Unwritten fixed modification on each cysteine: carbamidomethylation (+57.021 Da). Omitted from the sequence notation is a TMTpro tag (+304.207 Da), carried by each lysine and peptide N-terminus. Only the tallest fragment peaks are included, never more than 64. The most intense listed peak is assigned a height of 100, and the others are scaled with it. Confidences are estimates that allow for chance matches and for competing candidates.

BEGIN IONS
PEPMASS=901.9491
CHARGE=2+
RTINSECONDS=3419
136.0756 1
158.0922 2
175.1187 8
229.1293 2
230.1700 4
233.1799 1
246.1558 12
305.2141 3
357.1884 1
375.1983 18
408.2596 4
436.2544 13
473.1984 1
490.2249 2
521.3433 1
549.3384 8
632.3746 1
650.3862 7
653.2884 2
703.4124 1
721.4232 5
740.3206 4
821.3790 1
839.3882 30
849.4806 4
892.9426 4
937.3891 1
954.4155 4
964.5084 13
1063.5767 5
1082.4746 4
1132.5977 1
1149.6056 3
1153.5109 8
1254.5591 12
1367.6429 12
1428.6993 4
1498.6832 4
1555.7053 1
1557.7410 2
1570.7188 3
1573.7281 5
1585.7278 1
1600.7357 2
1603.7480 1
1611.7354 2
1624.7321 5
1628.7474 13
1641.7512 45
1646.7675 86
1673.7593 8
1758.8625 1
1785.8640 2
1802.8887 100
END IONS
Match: MLTAQDVSYDEAR
ID confidence: near certain, 99%
PTMs: only the fixed ones
Molecular formula: C70[13C]7H124N18[15N]2O27S
Precursor mass error: -0.3 ppm
Source protein: Spectrin beta chain, non-erythrocytic 2 (Sptbn2, Q9QWN8)
Residues: 1298-1310
Species: Rattus norvegicus
Measured neutral mass: 1801.884 Da
Peaks accounted for:
1802.8887 parent
839.3882 y7
375.1983 y3
436.2544 b1
964.5084 b6
1367.6429 y12
1254.5591 y11
246.1558 y2
175.1187 y1
1153.5109 y10
549.3384 b2
650.3862 b3
1063.5767 b7
721.4232 b4
954.4155 y8
740.3206 y6
849.4806 b5
1082.4746 y9
408.2596 a1
1428.6993 b10
892.9426 parent-H2O(2+)
305.2141 tag ion
1557.7410 b11
490.2249 y4
158.0922 y1-NH3
653.2884 y5
229.1293 y2-NH3
521.3433 a2
136.0756 Y immonium
1132.5977 b8-H2O
937.3891 y8-NH3
473.1984 y4-NH3
703.4124 b4-H2O
821.3790 y7-H2O
632.3746 b3-H2O
357.1884 y3-H2O

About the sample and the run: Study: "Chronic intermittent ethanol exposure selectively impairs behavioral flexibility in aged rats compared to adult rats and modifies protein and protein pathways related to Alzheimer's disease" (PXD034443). Sample organism: Rattus norvegicus. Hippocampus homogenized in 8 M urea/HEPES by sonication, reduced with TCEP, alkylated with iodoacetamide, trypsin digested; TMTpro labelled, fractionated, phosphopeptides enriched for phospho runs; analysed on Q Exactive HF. Protease for the digest: trypsin. Spectrometer: Q Exactive HF.